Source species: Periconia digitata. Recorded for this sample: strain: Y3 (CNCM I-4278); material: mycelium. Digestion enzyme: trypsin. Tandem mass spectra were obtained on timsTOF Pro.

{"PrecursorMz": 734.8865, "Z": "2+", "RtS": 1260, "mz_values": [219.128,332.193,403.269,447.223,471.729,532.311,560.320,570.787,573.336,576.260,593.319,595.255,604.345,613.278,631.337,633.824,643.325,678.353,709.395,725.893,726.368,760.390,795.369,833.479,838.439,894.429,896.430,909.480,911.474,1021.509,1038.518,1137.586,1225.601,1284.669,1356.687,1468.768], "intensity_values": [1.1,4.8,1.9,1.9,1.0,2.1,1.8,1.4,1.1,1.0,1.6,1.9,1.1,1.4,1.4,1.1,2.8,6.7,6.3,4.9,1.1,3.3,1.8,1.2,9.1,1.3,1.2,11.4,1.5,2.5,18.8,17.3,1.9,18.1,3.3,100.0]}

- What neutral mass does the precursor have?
  M = (m/z − 1.00728) × 2 = 1467.758 Da.

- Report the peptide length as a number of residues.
  Peptide length = 13 residues.

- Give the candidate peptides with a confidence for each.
  LAFVEAEVQHTPK
Est. probability: 0.99

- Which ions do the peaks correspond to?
  709.40,y6
838.44,y7 +E
909.48,y8 +A
1038.52,y9 +E
1137.59,y10 +V
1284.67,y11 +F
678.35,y12 2+ +A
332.19,b3 +LAF
631.34,b6 +VEA
760.39,b7 +E
1225.60,b11
1021.51,y9-NH3
633.82,y11-H2O 2+
725.89,parent-H2O 2+
726.37,parent-NH3 2+
1468.77,parent
447.22,internal-AFVE

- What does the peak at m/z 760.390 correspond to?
  The peak at m/z 760.390 comes from b7, that is, the first 7 residues (LAFVEAE), charge 1+.

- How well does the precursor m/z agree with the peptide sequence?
  From the calculated m/z, 734.8934, an error of -9.3 ppm follows.

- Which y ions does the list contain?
  y6, y7, y8, y9, y10, y11 and y12.